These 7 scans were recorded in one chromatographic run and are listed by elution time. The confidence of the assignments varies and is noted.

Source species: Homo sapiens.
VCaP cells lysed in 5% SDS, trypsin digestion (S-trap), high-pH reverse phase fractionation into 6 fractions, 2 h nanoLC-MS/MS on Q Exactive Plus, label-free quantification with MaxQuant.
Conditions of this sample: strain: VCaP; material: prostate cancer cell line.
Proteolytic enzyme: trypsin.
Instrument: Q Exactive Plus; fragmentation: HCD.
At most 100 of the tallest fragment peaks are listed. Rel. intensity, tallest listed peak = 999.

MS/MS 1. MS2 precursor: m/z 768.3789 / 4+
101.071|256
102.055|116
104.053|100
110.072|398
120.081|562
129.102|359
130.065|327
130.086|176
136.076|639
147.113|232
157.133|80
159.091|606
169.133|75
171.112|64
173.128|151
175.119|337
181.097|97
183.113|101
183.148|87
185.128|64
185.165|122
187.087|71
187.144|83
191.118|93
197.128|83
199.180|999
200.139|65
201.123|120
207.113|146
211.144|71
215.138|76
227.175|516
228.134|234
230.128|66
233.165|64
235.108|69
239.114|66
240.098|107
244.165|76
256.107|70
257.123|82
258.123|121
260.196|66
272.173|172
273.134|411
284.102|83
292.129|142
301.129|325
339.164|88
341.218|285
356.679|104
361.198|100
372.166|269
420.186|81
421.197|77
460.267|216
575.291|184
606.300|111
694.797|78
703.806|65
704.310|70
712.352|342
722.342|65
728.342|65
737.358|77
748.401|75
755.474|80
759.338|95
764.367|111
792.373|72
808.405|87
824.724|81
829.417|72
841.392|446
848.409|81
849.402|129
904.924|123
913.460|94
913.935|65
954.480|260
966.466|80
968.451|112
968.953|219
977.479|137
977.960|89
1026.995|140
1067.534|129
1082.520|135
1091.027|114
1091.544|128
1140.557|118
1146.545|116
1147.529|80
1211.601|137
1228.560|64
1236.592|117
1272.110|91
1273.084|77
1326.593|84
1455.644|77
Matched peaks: 101.071: Imm-Q; 102.055: Imm-E; 110.072: Imm-H; 136.076: Imm-Y; 159.091: Imm-W; 175.119: y1; 199.180: a2; 200.139: internal LN-CO; 207.113: internal AY-CO; 227.175: b2; 228.134: internal LN; 230.128: internal WA-CO; 235.108: internal AY; 257.123: internal QQ; 258.123: internal WA; 273.134: internal NW-CO; 292.129: internal YQ; 301.129: internal NW; 341.218: b3; 356.679: y5++; 361.198: y2; 372.166: internal NWA; 420.186: internal YQQ; 421.197: y6++; 460.267: y3; 575.291: y4; 606.300: y9++; 712.352: y5; 728.342: y11++; 792.373: y12++; 824.724: y19+++; 841.392: y6; 848.409: y20+++; 849.402: y13++; 904.924: y14-NH3++; 954.480: y7; 968.451: y15-H2O++; 968.953: y15-NH3++; 977.479: y15++; 1026.995: y16++; 1082.520: y17-NH3++; 1091.027: y17++; 1140.557: y8; 1146.545: y18-NH3++; 1211.601: y9; 1236.592: y19++; 1272.110: y20++; 1455.644: y11
Shortlist: {"LLNWAYQQVQQNKEDAWIEHDVWR with an M+1 precursor": "95%"}

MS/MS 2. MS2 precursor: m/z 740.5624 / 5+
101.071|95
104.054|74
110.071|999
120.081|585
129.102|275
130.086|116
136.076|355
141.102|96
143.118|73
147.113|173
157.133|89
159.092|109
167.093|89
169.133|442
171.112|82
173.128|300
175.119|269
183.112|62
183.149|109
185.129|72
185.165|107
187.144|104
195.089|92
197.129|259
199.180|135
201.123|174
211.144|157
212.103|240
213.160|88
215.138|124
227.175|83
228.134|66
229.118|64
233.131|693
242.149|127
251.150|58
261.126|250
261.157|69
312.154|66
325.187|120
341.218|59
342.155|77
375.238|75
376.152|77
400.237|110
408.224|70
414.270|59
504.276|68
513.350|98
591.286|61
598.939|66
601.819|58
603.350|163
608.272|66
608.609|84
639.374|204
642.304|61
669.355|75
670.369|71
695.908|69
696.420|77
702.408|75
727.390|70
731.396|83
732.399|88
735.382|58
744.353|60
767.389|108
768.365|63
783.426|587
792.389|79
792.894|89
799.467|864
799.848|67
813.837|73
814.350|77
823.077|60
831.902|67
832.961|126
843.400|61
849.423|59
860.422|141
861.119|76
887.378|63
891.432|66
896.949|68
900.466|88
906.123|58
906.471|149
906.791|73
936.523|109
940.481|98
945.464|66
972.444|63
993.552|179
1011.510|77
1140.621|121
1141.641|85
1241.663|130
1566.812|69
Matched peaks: 104.054: Imm-M; 110.071: Imm-H; 120.081: Imm-F; 136.076: Imm-Y; 167.093: internal GH-CO; 173.128: internal SL-CO; 175.119: y1; 183.112: internal SL-H2O; 187.144: internal IT-CO; 195.089: internal GH; 197.129: b2-CH4SO; 201.123: internal SL; 212.103: internal PN; 215.138: internal IT; 228.134: internal NI; 229.118: internal LD; 233.131: a2; 251.150: internal LH; 261.126: b2; 312.154: b3-CH4SO; 325.187: internal PNI; 342.155: internal GHF; 375.238: y3; 376.152: b3; 400.237: y7++; 504.276: y4; 603.350: y5; 669.355: y18+++; 702.408: y6; 783.426: y14++; 799.467: y7; 832.961: y15++; 906.123: y24+++; 936.523: y8; 993.552: y9; 1140.621: y10; 1241.663: y11
Shortlist: {"M[+15.9949]LDSGADYLHLDVMDGHFVPNITFGHPVVESLR with an M+1 precursor": "95%"}

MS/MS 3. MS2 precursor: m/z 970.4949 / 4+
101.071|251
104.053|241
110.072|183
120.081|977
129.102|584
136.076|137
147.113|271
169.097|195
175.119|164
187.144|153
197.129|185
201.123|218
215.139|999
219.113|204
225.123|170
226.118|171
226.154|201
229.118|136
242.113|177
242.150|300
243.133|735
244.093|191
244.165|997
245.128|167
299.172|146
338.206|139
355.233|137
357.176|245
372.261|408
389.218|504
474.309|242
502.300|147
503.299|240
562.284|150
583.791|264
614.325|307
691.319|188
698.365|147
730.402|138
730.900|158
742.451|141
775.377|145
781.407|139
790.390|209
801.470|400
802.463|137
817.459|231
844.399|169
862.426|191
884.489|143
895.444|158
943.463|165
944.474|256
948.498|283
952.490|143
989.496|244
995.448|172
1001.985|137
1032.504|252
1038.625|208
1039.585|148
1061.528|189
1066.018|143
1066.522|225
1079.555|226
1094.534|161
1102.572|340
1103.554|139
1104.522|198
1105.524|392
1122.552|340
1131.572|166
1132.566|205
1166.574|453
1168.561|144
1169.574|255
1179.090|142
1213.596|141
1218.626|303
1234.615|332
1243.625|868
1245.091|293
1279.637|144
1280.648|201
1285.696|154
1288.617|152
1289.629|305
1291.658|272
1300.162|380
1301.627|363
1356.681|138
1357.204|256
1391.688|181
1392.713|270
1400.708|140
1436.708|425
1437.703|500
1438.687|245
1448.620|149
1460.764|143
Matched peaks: 101.071: Imm-Q; 104.053: Imm-M; 110.072: Imm-H; 129.102: y1-H2O; 147.113: y1; 215.139: a2; 225.123: b2-H2O; 226.154: y2-H2O; 243.133: b2; 244.165: y2; 299.172: internal GQL; 338.206: b3-H2O; 355.233: y3-NH3; 357.176: internal IQD; 372.261: y3; 503.299: y4; 583.791: y10++; 698.365: b6; 781.407: b7-H2O; 801.470: y7; 948.498: y8; 952.490: b17++; 989.496: y27+++; 1079.555: y9; 1102.572: y10-CH4SO; 1166.574: y10; 1169.574: b32+++; 1234.615: b23-H2O++; 1243.625: b23++; 1279.637: y11; 1280.648: y11 isotope; 1291.658: b24-NH3++; 1300.162: b24++; 1356.681: b25++; 1391.688: b26-NH3++; 1392.713: b12
Shortlist: {"EIIQDVTLHDLDVANARPQGGQDILSMM[+15.9949]GQLMKPK with an M+1 precursor": "65%", "EIIQDVTLHDLDVAN[+0.9840]ARPQGGQDILSMM[+15.9949]GQLMKPK": "10%", "something unlisted": "25%"}

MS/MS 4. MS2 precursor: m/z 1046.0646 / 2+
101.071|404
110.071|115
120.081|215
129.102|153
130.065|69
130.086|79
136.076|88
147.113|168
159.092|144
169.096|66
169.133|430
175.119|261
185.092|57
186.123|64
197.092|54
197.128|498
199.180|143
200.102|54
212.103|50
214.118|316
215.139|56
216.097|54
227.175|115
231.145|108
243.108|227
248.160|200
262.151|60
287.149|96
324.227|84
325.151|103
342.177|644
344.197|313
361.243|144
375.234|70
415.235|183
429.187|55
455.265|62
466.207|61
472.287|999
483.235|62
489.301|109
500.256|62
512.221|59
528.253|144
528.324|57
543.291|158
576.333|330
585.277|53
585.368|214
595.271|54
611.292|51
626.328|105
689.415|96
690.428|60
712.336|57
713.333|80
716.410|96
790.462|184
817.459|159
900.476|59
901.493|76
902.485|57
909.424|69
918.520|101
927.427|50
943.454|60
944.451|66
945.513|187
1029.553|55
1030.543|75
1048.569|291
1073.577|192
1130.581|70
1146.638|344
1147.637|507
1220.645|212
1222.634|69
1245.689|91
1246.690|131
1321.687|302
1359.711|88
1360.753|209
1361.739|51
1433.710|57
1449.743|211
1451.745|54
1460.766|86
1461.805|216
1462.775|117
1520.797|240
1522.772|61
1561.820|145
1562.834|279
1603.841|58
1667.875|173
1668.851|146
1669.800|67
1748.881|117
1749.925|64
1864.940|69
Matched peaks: 101.071: Imm-Q; 120.081: Imm-F; 175.119: y1; 199.180: a2; 227.175: b2; 324.227: b3; 344.197: internal PVF; 375.234: y3; 415.235: internal PVFA; 455.265: y4-NH3; 472.287: y4; 543.291: internal PVFAQ; 585.368: y5; 716.410: y6; 817.459: y7; 945.513: y8; 1073.577: y9; 1220.645: y10; 1321.687: y11; 1449.743: y12; 1520.797: y13
Shortlist: {"LLPVFAQTFQQTMLPSIR with an M+1 precursor": "75%", "something unlisted": "25%"}

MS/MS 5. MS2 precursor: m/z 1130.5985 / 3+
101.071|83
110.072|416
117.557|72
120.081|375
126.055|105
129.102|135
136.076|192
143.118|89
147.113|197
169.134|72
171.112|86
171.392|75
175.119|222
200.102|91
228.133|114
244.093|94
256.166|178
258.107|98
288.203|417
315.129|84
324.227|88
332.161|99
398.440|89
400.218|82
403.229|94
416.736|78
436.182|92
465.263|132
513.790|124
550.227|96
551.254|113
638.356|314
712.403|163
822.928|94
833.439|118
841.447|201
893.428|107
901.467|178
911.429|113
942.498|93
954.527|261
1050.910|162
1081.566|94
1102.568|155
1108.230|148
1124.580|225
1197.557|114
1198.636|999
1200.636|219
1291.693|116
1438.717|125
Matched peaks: 101.071: Imm-Q; 120.081: Imm-F; 175.119: y1; 288.203: y2; 403.229: y3; 416.736: b8++; 465.263: b9++; 513.790: b10++; 638.356: b6; 901.467: y8; 1124.580: y20-NH3++; 1198.636: y11
Shortlist: {"ALRPEAPPPPPPAFSFQEFLPSLNSSPLDIR with an M+2 precursor": "85%", "something unlisted": "15%"}

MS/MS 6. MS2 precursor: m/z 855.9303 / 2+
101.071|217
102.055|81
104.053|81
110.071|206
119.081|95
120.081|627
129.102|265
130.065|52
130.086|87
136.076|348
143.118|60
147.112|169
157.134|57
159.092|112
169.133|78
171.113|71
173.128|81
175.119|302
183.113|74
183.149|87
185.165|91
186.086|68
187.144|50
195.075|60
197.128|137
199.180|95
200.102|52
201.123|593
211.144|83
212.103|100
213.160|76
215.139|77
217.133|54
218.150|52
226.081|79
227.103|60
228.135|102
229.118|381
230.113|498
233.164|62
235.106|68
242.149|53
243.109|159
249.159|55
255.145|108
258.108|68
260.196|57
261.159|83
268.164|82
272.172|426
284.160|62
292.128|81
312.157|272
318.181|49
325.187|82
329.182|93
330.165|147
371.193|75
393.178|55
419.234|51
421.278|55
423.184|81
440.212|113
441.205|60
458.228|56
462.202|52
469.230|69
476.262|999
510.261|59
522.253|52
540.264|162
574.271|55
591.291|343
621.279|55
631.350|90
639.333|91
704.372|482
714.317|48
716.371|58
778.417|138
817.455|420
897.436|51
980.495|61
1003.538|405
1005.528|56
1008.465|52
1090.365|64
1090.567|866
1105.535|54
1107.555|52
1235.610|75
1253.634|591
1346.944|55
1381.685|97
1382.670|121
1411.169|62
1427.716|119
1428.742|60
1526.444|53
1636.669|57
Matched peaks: 101.071: Imm-Q; 120.081: Imm-F; 136.076: Imm-Y; 159.092: Imm-W; 175.119: y1; 187.144: internal LT-CO; 197.128: internal LT-H2O; 201.123: a2; 212.103: internal TQ-H2O; 215.139: internal LT; 229.118: b2; 230.113: internal TQ; 255.145: y2-NH3; 272.172: y2; 292.128: internal QY; 312.157: b3-H2O; 330.165: b3; 393.178: internal TQY; 419.234: y3; 440.212: b4-H2O; 441.205: b4-NH3; 458.228: b4; 476.262: y4; 574.271: y5-NH3; 591.291: y5; 621.279: b5; 704.372: y6; 817.455: y7; 1003.538: y8; 1090.567: y9; 1235.610: b10; 1253.634: y10; 1381.685: y11
Shortlist: {"N[+0.9840]LTQYSWLLDGFPR": "98%"}

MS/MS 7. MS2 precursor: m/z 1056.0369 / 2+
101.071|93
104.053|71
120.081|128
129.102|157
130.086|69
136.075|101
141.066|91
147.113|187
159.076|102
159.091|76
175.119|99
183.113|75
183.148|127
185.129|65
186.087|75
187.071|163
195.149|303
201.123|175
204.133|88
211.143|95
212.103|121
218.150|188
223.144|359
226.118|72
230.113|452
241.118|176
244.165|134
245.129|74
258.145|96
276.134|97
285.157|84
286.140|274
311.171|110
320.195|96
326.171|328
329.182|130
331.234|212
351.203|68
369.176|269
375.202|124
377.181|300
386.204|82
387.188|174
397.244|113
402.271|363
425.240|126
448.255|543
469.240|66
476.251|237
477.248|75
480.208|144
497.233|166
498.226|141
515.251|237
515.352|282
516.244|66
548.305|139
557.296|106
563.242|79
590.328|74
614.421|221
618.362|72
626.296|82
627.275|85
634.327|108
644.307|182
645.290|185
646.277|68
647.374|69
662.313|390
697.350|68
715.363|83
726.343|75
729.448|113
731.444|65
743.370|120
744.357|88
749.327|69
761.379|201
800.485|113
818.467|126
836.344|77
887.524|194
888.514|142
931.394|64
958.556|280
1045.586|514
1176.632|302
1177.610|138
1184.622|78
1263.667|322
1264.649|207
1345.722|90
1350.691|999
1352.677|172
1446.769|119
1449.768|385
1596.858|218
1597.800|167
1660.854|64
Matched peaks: 101.071: Imm-Q; 104.053: Imm-M; 120.081: Imm-F; 129.102: y1-H2O; 130.086: y1-NH3; 147.113: y1; 159.076: a2; 185.129: internal LA; 187.071: b2; 201.123: y2-NH3; 212.103: internal TQ-H2O; 218.150: y2; 230.113: internal TQ; 258.145: a3; 276.134: internal QF; 286.140: b3; 311.171: internal VTQ-H2O; 329.182: internal VTQ; 331.234: y3; 369.176: b4-H2O; 375.202: internal QFV; 377.181: internal TQF; 387.188: b4; 402.271: y4; 476.251: internal VTQF; 497.233: b5-H2O; 498.226: b5-NH3; 515.251: b5; 515.352: y5; 614.421: y6; 644.307: b6-H2O; 645.290: b6-NH3; 662.313: b6; 729.448: y7; 743.370: b7-H2O; 744.357: b7-NH3; 761.379: b7; 800.485: y8; 887.524: y9; 958.556: y10; 1045.586: y11; 1176.632: y12; 1263.667: y13; 1350.691: y14; 1449.768: y15
Shortlist: {"N[+0.9840]AVTQFVSSMSASADVLALAK": "98%"}